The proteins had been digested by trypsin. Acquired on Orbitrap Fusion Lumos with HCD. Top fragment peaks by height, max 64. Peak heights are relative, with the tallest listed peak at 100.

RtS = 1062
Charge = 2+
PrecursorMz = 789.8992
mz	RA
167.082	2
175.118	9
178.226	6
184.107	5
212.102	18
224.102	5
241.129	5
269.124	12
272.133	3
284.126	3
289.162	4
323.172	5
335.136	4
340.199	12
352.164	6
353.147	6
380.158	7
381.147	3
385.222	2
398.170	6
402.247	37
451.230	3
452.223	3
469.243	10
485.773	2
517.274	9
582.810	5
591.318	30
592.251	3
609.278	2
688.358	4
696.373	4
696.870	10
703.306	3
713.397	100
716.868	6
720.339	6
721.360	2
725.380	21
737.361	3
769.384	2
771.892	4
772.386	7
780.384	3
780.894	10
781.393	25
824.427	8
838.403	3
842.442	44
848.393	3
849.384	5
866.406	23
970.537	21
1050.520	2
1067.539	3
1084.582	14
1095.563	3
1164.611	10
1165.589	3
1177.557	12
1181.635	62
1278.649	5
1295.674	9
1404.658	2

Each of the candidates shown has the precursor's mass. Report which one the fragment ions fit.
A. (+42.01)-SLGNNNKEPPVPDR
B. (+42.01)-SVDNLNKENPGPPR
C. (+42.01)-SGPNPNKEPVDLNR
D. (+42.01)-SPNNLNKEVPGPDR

Answer: C

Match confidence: confident
Annotation:
  713.397 y6
  1181.635 y10
  842.442 y7
  402.247 y3
  591.318 y10 2+
  781.393 precursor-NH3 2+
  866.406 b8
  725.380 y13 2+
  970.537 y8
  212.102 int PN
  1084.582 y9
  269.124 int GPN
  1177.557 b11
  340.199 int PNK
  1164.611 y10-NH3
  780.894 precursor-H2O 2+
  696.870 y12 2+
  469.243 int PNKE
  175.118 y1
  1295.674 y11
  517.274 y4
  824.427 y7-H2O
  380.158 b4-H2O
  398.170 b4
  716.868 y13-NH3 2+
  720.339 b7-NH3
  849.384 b8-NH3
  582.810 y10-NH3 2+
  184.107 int PN-CO
  1278.649 y11-NH3
  696.373 y6-NH3
  289.162 y2
  688.358 y12-NH3 2+
  848.393 b8-H2O
  284.126 b3
  737.361 b7
  272.133 y2-NH3
  381.147 b4-NH3
  385.222 y3-NH3
  485.773 y8 2+